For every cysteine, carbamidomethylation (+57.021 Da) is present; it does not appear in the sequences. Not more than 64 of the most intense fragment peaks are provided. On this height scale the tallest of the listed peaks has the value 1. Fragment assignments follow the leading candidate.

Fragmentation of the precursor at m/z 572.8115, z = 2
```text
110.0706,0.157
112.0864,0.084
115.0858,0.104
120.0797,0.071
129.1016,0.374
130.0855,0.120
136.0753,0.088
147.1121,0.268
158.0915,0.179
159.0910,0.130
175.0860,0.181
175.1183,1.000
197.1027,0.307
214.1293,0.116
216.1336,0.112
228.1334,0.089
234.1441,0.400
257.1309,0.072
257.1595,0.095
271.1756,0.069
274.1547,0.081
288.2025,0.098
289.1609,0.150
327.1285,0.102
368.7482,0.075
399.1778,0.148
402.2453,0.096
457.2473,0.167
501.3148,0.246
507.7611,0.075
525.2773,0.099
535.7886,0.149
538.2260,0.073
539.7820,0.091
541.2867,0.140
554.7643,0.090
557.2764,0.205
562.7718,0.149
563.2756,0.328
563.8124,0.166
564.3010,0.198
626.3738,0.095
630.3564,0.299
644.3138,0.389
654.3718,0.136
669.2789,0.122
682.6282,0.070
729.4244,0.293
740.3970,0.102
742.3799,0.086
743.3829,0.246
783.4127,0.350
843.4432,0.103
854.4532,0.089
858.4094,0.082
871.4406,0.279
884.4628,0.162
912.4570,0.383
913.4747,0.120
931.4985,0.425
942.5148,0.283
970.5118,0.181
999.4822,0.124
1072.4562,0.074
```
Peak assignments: 175.1183: y(1) +R, 402.2453: y(3) +QV, 501.3148: y(4) +V, 630.3564: y(5) +E, 729.4244: y(6) +V, 931.4985: y(7) +W(ox), 214.1293: b(2) +GR, 644.3138: b(5) +W(ox)VE, 743.3829: b(6) +V, 871.4406: b(7) +Q, 970.5118: b(8) +V, 158.0915: y(1)-NH3, 257.1595: y(2)-NH3, 457.2473: y(7)-H2O²⁺, 535.7886: y(8)-NH3²⁺, 197.1027: b(2)-NH3, 399.1778: b(3)-NH3, 843.4432: a(7), 942.5148: a(8), 563.8124: parent-H2O²⁺, 564.3010: parent-NH3²⁺, 228.1334: VQ internal, 112.0864: imm. R-NH3, 159.0910: imm. W
Match: GRW(ox)VEVQVR [0.90]
Molecular formula: C50H81N17O14
Precursor error: -5.6 ppm
Bond coverage: 7 of 8
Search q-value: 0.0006
From protein: (P)ppGpp synthetase I, SpoT/RelA (Fjoh_2223, A5FHR5)
Residues: 334-342
Neutral mass: 1143.608 Da
Residues whose order the peaks leave open: G1-R2

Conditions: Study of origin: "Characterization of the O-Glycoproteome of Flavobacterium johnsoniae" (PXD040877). The sample comes from Flavobacterium johnsoniae UW101. Recorded for this sample: strain: UW101; extract: SDS-PAGE gel bands, trypsin digest. Proteolysis: trypsin. Spectra from Orbitrap Fusion Lumos.